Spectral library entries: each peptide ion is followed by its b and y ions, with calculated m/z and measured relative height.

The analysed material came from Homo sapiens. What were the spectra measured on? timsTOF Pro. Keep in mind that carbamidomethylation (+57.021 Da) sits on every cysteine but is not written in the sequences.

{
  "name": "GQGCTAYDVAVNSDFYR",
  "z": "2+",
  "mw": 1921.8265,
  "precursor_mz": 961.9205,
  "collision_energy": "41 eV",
  "Mz": [243.109, 338.182, 403.139, 485.251, 504.187, 575.224, 687.310, 738.288, 801.353, 853.315, 900.421, 952.383, 971.458, 1070.526, 1185.553],
  "RelativeIntensity": [749, 864, 697, 666, 479, 603, 104, 510, 853, 312, 999, 884, 958, 572, 812],
  "annotation": ["b3", "y2", "b4", "y3", "b5", "b6", "y5", "b7", "y6", "b8", "y7", "b9", "y8", "y9", "y10"]
}

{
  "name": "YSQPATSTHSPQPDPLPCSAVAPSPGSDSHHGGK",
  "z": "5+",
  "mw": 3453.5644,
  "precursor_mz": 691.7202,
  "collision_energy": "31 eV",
  "Mz": [476.214, 737.333, 745.853, 978.439, 979.463, 1065.471, 1162.524, 1233.561],
  "RelativeIntensity": [999, 575, 123, 479, 547, 944, 479, 397],
  "annotation": ["b4", "y7", "y16^2+", "y10", "y20^2+", "y11", "y12", "y13"]
}

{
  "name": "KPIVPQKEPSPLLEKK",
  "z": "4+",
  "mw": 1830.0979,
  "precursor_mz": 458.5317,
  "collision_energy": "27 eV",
  "Mz": [275.208, 339.239, 364.239, 396.261, 407.755, 438.307, 460.782, 509.308, 517.334, 535.360, 552.824, 630.419, 663.419, 727.471, 814.503, 911.556, 920.556, 1017.609, 1168.694],
  "RelativeIntensity": [999, 253, 967, 600, 500, 607, 398, 557, 803, 557, 588, 386, 576, 411, 259, 702, 436, 341, 600],
  "annotation": ["y2", "b3", "y6^2+", "b7^2+", "y7^2+", "b4", "b8^2+", "b9^2+", "y4", "b5", "b10^2+", "y5", "b6", "y6", "y7", "y8", "b8", "b9", "y10"]
}

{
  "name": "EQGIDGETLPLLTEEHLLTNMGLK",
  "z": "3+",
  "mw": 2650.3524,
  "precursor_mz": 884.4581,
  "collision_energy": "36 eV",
  "Mz": [315.130, 428.214, 513.792, 562.302, 663.349, 693.358, 729.305, 776.433, 830.353, 854.969, 889.518, 911.511, 943.437, 962.035, 1026.556, 1026.576, 1055.067, 1112.580, 1169.122, 1197.633],
  "RelativeIntensity": [739, 463, 999, 455, 666, 731, 463, 292, 455, 666, 528, 763, 179, 560, 292, 203, 366, 755, 81, 325],
  "annotation": ["b3", "b4", "y9^2+", "y5", "y6", "y12^2+", "b7", "y7", "b8", "y15^2+", "y8", "y16^2+", "b9", "y17^2+", "y18^2+", "y9", "y19^2+", "y20^2+", "y21^2+", "y22^2+"]
}

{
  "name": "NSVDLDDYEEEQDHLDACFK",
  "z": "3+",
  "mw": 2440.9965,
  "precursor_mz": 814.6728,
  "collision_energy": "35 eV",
  "Mz": [294.181, 301.151, 416.178, 454.212, 525.249, 529.262, 567.256, 631.777, 640.276, 644.289, 696.298, 753.360, 759.316, 760.820, 842.351, 890.419, 899.865, 957.378, 959.385, 1005.446, 1013.920, 1071.434, 1120.968, 1133.504, 1262.547],
  "RelativeIntensity": [66, 656, 903, 445, 319, 680, 722, 999, 385, 361, 481, 325, 60, 391, 559, 319, 536, 590, 337, 530, 632, 397, 397, 187, 337],
  "annotation": ["y2", "b3", "b4", "y3", "y4", "b5", "y9^2+", "y10^2+", "y5", "b6", "y11^2+", "y6", "b7", "y12^2+", "y13^2+", "y7", "y14^2+", "y15^2+", "b16^2+", "y8", "y16^2+", "y17^2+", "y18^2+", "y9", "y10"]
}

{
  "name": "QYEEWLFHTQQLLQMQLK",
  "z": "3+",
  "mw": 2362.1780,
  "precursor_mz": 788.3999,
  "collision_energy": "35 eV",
  "Mz": [260.197, 292.129, 380.723, 388.255, 421.172, 437.265, 501.294, 519.296, 550.214, 617.780, 647.354, 681.809, 684.377, 736.294, 757.911, 760.439, 814.453, 849.378, 873.523, 907.493, 922.952, 972.014, 1001.581, 1036.535, 1118.067, 1129.640, 1230.688, 1234.553, 1362.611],
  "RelativeIntensity": [687, 856, 425, 537, 144, 219, 974, 999, 69, 337, 849, 506, 556, 537, 674, 899, 680, 306, 468, 362, 381, 824, 593, 487, 362, 350, 119, 225, 393],
  "annotation": ["y2", "b2", "y6^2+", "y3", "b3", "y7^2+", "y8^2+", "y4", "b4", "b9^2+", "y5", "b10^2+", "y11^2+", "b5", "y12^2+", "y6", "y13^2+", "b6", "y7", "y14^2+", "b14^2+", "y15^2+", "y8", "y16^2+", "y17^2+", "y9", "y10", "b9", "b10"]
}

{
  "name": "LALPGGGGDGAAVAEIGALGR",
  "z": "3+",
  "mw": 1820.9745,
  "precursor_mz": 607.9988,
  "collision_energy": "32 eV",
  "Mz": [416.262, 473.283, 586.367, 715.410, 762.892, 786.447, 866.437, 885.515, 937.474, 956.552],
  "RelativeIntensity": [588, 999, 822, 489, 333, 496, 425, 333, 361, 71],
  "annotation": ["y4", "y5", "y6", "y7", "y18^2+", "y8", "b11", "y9", "b12", "y10"]
}

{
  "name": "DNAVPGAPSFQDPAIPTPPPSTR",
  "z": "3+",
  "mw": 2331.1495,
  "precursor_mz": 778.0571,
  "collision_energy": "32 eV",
  "Mz": [230.077, 279.156, 301.114, 327.682, 363.199, 400.183, 426.732, 460.251, 497.235, 557.304, 624.833, 625.294, 654.357, 722.347, 755.405, 852.457, 854.439, 965.541, 966.994, 1036.579, 1084.506, 1133.631, 1199.533, 1248.658, 1480.707],
  "RelativeIntensity": [559, 701, 589, 779, 256, 613, 999, 351, 446, 904, 321, 535, 981, 285, 619, 589, 274, 285, 815, 422, 606, 500, 291, 363, 59],
  "annotation": ["b2", "y5^2+", "b3", "y6^2+", "y3", "b4", "y8^2+", "y4", "b5", "y5", "y12^2+", "b7", "y6", "b8", "y7", "y8", "y16^2+", "y9", "y19^2+", "y10", "b11", "y11", "b12", "y12", "b15"]
}